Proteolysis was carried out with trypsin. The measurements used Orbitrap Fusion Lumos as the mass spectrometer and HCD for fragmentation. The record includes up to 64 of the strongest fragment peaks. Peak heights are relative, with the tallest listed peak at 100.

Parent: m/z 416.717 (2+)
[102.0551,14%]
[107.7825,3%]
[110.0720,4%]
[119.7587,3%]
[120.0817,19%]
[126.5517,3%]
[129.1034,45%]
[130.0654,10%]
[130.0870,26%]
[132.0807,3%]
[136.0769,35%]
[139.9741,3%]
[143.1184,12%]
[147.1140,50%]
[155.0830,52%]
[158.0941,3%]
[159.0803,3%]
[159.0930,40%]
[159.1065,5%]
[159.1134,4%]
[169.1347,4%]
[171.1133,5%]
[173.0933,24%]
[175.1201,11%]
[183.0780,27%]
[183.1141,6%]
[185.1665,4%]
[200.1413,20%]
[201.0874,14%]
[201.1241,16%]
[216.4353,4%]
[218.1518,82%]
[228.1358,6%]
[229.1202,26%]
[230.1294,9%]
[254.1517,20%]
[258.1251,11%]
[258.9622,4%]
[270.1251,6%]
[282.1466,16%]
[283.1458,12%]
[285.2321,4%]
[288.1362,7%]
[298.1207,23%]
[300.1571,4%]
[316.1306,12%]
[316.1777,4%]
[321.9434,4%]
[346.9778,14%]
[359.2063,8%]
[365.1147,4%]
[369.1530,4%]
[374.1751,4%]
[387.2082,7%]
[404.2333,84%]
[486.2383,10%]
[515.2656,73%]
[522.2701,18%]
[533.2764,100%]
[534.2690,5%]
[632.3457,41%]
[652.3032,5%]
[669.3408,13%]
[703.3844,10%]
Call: EAVEWAK, 0.99
Modifications: none
Backbone bonds with an ion: 6 of 6
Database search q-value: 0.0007
Order taken from the database: none
What each peak is: 102.0551: a1 | 129.1034: y1-H2O | 130.0870: y1-NH3 | 143.1184: int AV-CO | 147.1140: y1 | 159.0930: imm W | 171.1133: int AV | 173.0933: a2 | 183.0780: b2-H2O | 200.1413: y2-H2O | 201.0874: b2 | 201.1241: y2-NH3 | 218.1518: y2 | 229.1202: int VE | 230.1294: int WA-CO | 258.1251: int WA | 282.1466: b3-H2O | 288.1362: int EW-CO | 298.1207: int EW-H2O | 300.1571: b3 | 316.1306: int EW | 387.2082: y3-NH3 | 404.2333: y3 | 486.2383: int AVEW | 515.2656: y4-H2O | 533.2764: y4 | 632.3457: y5 | 703.3844: y6